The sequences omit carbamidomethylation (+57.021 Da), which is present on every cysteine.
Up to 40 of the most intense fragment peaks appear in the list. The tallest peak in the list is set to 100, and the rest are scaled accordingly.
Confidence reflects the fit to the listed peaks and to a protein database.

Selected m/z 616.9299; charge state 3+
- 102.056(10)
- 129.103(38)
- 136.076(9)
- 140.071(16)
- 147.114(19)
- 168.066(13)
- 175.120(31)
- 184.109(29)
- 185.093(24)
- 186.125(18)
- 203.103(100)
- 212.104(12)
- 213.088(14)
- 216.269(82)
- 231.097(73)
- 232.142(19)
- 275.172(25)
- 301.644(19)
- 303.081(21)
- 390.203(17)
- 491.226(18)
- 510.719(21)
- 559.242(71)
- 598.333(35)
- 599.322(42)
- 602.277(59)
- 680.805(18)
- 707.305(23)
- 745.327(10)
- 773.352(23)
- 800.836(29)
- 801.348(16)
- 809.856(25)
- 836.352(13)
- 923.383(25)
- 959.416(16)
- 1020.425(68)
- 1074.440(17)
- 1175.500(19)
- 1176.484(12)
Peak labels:
147.114,y1
275.172,y3
390.203,y4
602.277,y6
301.644,y6++
773.352,y8
959.416,y10
1074.440,y11
1175.500,y12
680.805,y14++
745.327,y15++
809.856,y16++
231.097,b2
129.103,y1-H2O
800.836,y16-H2O++
801.348,y16-NH3++
213.088,b2-H2O
203.103,a2
184.109,internal NP-CO
186.125,internal GK
212.104,internal NP
102.056,immonium E
Proposed sequence: TEEEGKTDGEGNPDDGAK (0.99)
Modified residues: none
Monoisotopic mass: 1847.7657 Da
Precursor error: +1.2 ppm
Bonds covered: 11 of 17
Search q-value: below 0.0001
Protein: Sodium channel regulatory subunit beta-2 (SCN2B, O60939)
Taxon: Homo sapiens
Neutral mass: 1847.768 Da
Order taken from the database: T1-E2, G5-K6, G9-E10, G11-N12, P13-D14, G16-A17

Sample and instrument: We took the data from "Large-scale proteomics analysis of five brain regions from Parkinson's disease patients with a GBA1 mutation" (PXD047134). The material is from Homo sapiens. Experimental condition: material: brain tissue; clinical group: idiopathic Parkinson's disease. The peptides come from proteins digested with trypsin. MS2 spectra: HCD, acquired on Q Exactive HF.